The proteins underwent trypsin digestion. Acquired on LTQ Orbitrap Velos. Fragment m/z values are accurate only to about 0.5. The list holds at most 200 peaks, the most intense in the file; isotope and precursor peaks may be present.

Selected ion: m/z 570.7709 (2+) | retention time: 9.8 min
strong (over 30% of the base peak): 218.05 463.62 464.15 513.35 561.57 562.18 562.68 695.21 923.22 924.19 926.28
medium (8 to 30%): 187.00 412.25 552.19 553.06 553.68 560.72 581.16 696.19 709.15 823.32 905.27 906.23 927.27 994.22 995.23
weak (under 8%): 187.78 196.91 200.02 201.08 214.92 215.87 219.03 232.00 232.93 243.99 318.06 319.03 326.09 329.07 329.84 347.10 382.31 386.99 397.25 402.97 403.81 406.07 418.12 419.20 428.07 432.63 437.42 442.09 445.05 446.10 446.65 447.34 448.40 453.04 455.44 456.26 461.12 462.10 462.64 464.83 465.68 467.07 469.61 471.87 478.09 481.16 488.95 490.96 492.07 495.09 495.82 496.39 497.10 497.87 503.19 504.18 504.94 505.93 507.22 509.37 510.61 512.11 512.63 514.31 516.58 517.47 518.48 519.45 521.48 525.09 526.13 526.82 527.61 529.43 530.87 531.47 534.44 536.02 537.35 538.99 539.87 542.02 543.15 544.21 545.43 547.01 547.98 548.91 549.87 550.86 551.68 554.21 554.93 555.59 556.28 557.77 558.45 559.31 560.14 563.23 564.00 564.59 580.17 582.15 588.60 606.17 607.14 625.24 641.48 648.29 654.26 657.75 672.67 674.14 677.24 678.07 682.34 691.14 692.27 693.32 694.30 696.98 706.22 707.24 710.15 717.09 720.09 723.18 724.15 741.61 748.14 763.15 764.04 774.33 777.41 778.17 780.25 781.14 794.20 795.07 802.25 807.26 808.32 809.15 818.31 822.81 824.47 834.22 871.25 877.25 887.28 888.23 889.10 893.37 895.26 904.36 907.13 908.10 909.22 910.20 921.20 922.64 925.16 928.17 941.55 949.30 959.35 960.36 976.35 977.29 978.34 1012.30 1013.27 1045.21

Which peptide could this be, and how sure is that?
DVCKNYAEAK
Probability: 0.99

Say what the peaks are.
187.00 = a2, 200.02 = y2-H2O, 214.92 = b2, 218.05 = y2, 318.06 = b3, 329.07 = y3-H2O, 347.10 = y3, 412.25 = y7++, 446.10 = b4, 463.62 = y8++, 513.35 = y9++, 560.14 = b5, 561.57 = parent-H2O++, 581.16 = y5, 582.15 = y5 isotope, 677.24 = y6-H2O, 678.07 = y6-H2O isotope, 695.21 = y6, 696.19 = y6 isotope, 706.22 = b6-NH3, 707.24 = b6-NH3 isotope, 723.18 = b6, 724.15 = b6 isotope, 794.20 = b7, 795.07 = b7 isotope, 823.32 = y7, 824.47 = y7 isotope, 905.27 = b8-H2O, 906.23 = b8-NH3, 907.13 = b8-NH3 isotope, 923.22 = b8, 924.19 = b8 isotope, 926.28 = y8, 927.27 = y8 isotope, 976.35 = b9-H2O, 977.29 = b9-NH3, 978.34 = b9-NH3 isotope, 994.22 = b9, 995.23 = b9 isotope

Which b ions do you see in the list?
b2, b3, b4, b5, b6, b7, b8 and b9.

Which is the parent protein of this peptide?
Albumin (ALB, P02768), residues 338 to 347.

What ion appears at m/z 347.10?
The ion at m/z 347.10 is y3, corresponding to the last 3 residues (EAK), charge 1+.